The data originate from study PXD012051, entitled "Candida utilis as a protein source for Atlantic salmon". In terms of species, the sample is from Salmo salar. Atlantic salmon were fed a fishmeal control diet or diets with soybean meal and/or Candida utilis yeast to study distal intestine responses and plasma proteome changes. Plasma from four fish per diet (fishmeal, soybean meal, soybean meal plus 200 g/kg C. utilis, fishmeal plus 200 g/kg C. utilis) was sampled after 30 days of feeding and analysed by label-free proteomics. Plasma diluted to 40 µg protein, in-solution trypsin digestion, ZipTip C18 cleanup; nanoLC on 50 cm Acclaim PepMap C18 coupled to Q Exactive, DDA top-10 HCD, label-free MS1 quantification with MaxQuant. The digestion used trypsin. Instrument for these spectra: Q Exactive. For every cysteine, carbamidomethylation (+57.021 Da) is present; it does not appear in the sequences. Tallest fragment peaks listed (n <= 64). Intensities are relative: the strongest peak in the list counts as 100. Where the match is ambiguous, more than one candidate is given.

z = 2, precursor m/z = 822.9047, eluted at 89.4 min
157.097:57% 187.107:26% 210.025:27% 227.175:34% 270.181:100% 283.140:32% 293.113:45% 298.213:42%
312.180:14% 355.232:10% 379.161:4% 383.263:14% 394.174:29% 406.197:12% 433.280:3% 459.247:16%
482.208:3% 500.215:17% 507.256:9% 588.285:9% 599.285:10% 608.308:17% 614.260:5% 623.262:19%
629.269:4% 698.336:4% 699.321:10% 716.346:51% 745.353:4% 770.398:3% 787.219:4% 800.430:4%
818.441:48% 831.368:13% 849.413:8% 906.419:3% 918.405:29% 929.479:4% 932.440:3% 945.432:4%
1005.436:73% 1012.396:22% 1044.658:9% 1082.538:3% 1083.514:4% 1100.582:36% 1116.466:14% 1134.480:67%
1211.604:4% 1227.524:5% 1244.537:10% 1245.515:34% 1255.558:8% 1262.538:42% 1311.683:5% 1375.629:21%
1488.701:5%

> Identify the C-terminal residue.
Residue: arginine (R).

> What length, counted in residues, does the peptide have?
13 residues.

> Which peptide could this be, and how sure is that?
(+43.01)-ILLQESSDQEFHR (0.90)

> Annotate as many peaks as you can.
270.181 [b2], 1005.436 [y8], 1134.480 [y9], 157.097 [b1], 716.346 [y5], 1262.538 [y10], 227.175 [internal LL], 1245.515 [y10-NH3], 918.405 [y7], 1375.629 [y11], 623.262 [y10-NH3 2+], 459.247 [y3], 312.180 [y2], 1116.466 [y9-H2O], 383.263 [b3], 831.368 [y6], 699.321 [y5-NH3], 1244.537 [y10-H2O], 355.232 [internal LLQ], 588.285 [y4], 1488.701 [y12], 698.336 [y5-H2O]

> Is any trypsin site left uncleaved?
No missed cleavages.

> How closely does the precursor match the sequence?
The theoretical m/z is 822.9025, which gives an error of +2.7 ppm.